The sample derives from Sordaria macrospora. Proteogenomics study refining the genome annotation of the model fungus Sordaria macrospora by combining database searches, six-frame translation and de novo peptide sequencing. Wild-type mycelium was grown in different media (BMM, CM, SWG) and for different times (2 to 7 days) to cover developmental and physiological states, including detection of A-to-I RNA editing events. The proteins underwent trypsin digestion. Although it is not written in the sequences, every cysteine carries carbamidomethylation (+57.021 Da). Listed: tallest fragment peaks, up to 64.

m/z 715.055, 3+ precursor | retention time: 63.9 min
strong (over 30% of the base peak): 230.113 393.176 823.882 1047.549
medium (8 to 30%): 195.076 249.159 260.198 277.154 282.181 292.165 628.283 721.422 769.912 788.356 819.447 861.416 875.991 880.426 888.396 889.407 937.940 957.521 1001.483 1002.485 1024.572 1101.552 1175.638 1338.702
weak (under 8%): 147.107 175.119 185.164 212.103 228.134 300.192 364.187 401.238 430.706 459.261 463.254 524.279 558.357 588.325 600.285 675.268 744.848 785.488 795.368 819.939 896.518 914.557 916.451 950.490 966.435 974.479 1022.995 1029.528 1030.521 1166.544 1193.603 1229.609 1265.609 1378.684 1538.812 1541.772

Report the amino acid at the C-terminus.
K (lysine).

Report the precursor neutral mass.
2142.143 Da, the result of (m/z minus 1.00728) times 3.

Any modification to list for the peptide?
No reportable modification.

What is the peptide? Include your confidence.
TQYIVSLYKPNDYANIIK
How sure: confident

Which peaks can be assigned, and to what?
260.198 is y2; 558.357 is y5; 721.422 is y6; 950.490 is y8; 1047.549 is y9; 524.279 is y9 2+; 1175.638 is y10; 588.325 is y10 2+; 1338.702 is y11; 1538.812 is y13; 769.912 is y13 2+; 819.447 is y14 2+; 875.991 is y15 2+; 957.521 is y16 2+; 230.113 is b2; 393.176 is b3; 1029.528 is y9-H2O; 1030.521 is y9-NH3; 212.103 is b2-H2O; 228.134 is int NI; 249.159 is int YI-CO; 277.154 is int YI; 282.181 is int IVS-H2O; 292.165 is int YK; 300.192 is int IVS; 364.187 is int SLY; 463.254 is int YIVS; 675.268 is int PNDYAN

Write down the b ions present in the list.
b2 and b3.

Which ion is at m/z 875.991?
That's y15 2+ at m/z 875.991, in other words the last 15 residues (IVSLYKPNDYANIIK), charge 2+.

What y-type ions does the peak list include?
y2, y5, y6, y8, y9, y10, y11, y13, y14, y15 and y16.

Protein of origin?
FAD-binding PCMH-type domain-containing protein (SMACR_08600, A0A8S8ZRG8), residues 257 to 274.